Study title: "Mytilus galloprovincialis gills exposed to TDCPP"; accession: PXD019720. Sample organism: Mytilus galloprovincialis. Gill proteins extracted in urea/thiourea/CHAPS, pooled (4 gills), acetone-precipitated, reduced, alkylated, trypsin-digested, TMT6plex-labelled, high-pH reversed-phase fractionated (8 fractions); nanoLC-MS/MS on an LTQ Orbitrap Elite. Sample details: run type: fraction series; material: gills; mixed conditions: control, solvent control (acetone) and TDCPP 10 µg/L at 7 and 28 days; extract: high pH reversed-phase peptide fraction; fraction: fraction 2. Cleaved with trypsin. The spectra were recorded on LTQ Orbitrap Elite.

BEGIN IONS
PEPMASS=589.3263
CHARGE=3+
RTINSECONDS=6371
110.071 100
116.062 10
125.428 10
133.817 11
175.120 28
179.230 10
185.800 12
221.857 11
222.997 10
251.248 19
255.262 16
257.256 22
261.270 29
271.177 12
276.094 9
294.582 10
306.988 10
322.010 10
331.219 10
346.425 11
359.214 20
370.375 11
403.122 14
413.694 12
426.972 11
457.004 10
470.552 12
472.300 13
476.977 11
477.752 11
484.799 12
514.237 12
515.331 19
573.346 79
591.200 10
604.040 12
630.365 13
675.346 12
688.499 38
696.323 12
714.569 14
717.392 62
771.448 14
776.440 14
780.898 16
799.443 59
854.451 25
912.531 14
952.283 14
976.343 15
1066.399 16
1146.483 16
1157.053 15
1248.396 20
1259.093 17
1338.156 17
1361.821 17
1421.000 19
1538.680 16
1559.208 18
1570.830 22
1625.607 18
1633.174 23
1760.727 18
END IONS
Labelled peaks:
175.120	y1
515.331	y4
630.365	y5
717.392	y6
854.451	y7
359.214	b1
472.300	b2
573.346	b3
799.443	b5
912.531	b6
271.177	y2-NH3
331.219	a1
771.448	a5
110.071	imm(H)
Likeliest peptide: (+229.16)-EITPELHSDNLIR (99%)
PTMs: a TMT 6/10/11-plex tag on the N-terminus
Molecular formula: C74[13C]4H129N20[15N]O25
Theoretical neutral mass: 1764.9573 Da
Precursor error: -0.1 ppm
Backbone bonds with an ion: 9 of 12
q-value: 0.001